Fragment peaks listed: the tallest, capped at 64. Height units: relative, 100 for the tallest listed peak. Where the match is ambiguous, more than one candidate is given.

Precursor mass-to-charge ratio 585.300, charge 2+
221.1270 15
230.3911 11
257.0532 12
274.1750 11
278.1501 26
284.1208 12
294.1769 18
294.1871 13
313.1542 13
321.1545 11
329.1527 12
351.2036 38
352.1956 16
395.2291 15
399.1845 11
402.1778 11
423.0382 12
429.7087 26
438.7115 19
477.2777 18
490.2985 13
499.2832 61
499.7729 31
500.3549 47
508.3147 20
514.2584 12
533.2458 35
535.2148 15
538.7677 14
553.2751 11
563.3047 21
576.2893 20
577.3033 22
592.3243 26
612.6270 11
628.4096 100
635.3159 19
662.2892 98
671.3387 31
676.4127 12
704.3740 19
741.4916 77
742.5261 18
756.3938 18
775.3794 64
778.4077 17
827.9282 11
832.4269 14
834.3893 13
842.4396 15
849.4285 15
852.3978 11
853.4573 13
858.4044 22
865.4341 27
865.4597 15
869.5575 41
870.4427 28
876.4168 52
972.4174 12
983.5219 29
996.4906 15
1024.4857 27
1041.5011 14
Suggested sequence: (cam)-DRGFELTFK [low, 60%]; D(cam)RGFELTFK [very low, 25%]
The peaks do not settle the modification site.
Marked peaks for the leading candidate: 294.1769 y2 | 395.2291 y3 | 508.3147 y4 | 499.2832 y8++ | 329.1527 b2 | 533.2458 b4 | 662.2892 b5 | 775.3794 b6 | 876.4168 b7 | 438.7115 b7++ | 490.2985 y4-H2O | 858.4044 b7-H2O | 429.7087 b7-H2O++ | 576.2893 parent-H2O++

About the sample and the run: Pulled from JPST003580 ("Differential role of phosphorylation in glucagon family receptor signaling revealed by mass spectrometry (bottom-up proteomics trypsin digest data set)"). The sample was obtained from Homo sapiens. The sample: strain: FreeStyle 293-F; material: cells; treatment: GIP (1-42); dose: 1 µM; time: 10 min. The protease here was trypsin.